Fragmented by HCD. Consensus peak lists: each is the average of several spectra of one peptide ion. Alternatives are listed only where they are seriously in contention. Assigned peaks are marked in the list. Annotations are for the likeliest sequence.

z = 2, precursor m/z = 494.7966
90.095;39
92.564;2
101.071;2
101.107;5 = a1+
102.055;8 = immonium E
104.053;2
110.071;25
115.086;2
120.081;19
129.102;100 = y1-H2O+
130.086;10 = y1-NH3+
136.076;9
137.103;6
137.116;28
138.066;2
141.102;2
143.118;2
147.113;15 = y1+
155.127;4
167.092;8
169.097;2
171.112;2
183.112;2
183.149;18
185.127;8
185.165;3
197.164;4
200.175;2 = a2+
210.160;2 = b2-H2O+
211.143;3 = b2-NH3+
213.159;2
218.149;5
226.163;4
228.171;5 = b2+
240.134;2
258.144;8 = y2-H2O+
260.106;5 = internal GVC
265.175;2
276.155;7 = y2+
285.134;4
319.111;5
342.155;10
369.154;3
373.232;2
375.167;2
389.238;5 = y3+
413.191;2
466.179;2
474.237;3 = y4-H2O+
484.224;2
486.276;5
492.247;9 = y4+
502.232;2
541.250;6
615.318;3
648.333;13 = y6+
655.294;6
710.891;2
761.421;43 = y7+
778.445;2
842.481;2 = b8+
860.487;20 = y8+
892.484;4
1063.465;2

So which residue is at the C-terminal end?
K, that is, lysine.

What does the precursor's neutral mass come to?
M = (m/z − 1.00728) × 2 = 987.579 Da.

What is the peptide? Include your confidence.
1. KVLGVCLEK [firm, 99%]